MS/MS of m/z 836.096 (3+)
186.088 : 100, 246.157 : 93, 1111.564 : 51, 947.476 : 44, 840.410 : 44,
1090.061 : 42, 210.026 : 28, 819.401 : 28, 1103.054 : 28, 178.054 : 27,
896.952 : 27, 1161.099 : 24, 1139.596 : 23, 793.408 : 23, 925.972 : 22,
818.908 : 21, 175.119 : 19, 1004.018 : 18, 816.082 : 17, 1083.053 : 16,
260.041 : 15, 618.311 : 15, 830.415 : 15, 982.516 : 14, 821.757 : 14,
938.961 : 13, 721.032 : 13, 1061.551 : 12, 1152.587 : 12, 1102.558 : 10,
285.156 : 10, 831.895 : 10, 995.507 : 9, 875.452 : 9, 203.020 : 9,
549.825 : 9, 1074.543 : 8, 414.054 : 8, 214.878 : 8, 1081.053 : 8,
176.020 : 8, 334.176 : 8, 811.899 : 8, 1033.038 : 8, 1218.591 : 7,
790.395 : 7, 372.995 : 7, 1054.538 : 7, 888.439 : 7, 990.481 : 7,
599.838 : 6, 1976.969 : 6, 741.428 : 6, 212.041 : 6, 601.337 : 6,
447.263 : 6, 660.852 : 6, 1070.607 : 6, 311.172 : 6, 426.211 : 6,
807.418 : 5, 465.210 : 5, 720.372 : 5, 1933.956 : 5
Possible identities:
1. GQVGGTLTLGSK[Carbamyl]EPQRYQTTDAR | 0.85
2. something unlisted | 0.15
Modifications: carbamylation on K12
Monoisotopic mass: 2505.2572 Da
Intensity explained: 56%
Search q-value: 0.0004
Source protein: histidine kinase (NITINOP_0351, A0A0S4KNI2)
Protein positions: 294-316
Precursor neutral mass: 2505.266 Da
Order taken from the database: G1-Q2, S11-E13, P14-D21
Fragment matches:
- 175.119: y1
- 186.088: b2
- 246.157: y2
- 285.156: b3
- 618.311: y10++
- 811.899: y13++
- 830.415: p-NH3+++
- 831.895: y14-NH3++
- 840.410: y14++
- 888.439: y15-NH3++
- 896.952: y15++
- 938.961: y16-NH3++
- 947.476: y16++
- 995.507: y17-NH3++
- 1004.018: y17++
- 1054.538: y18++
- 1074.543: y19-NH3++
- 1083.053: y19++
- 1102.558: y20-H2O++
- 1103.054: y20-NH3++
- 1111.564: y20++
- 1152.587: y21-NH3++
- 1161.099: y21++
- 1218.591: y10-NH3

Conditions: Derived from Candidatus Nitrospira inopinata. Enzymatic digestion was performed using trypsin. MS/MS on Q Exactive HF, fragmentation by HCD.